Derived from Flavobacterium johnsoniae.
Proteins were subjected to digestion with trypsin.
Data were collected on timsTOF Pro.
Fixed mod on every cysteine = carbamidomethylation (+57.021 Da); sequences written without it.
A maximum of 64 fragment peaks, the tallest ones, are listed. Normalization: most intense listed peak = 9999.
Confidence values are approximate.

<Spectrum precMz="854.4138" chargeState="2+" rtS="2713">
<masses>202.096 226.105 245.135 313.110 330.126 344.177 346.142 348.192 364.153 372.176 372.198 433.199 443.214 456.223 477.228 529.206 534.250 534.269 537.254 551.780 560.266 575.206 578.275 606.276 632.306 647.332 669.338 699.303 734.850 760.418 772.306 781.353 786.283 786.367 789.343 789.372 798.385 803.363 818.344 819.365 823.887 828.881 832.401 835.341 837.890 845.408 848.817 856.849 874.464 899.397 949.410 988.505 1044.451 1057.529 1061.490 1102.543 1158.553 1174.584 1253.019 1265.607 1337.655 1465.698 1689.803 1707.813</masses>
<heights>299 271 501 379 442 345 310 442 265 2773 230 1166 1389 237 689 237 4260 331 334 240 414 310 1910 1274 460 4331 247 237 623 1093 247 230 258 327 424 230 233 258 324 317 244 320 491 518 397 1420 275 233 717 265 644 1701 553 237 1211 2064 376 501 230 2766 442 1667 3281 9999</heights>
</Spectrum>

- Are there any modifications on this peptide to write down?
  Negative.

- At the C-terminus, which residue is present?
  R = arginine.

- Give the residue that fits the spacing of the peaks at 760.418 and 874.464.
  For a gap of 114.046, the match is asparagine (N), with residue mass 114.043.

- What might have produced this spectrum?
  {"LEEAYNNNIITEER": 0.99}

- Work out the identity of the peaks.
  344.177,a3
346.142,internal EAY-H2O
364.153,internal EAY
372.176,b3
433.199,y3
443.214,b4
456.223,internal NNNI
534.250,y4
551.780,y9++
606.276,b5
647.332,y5
760.418,y6
845.408,precursor-H2O++
874.464,y7
988.505,y8
1044.451,b9-NH3
1061.490,b9
1102.543,y9
1174.584,b10
1265.607,y10
1465.698,y12
1707.813,precursor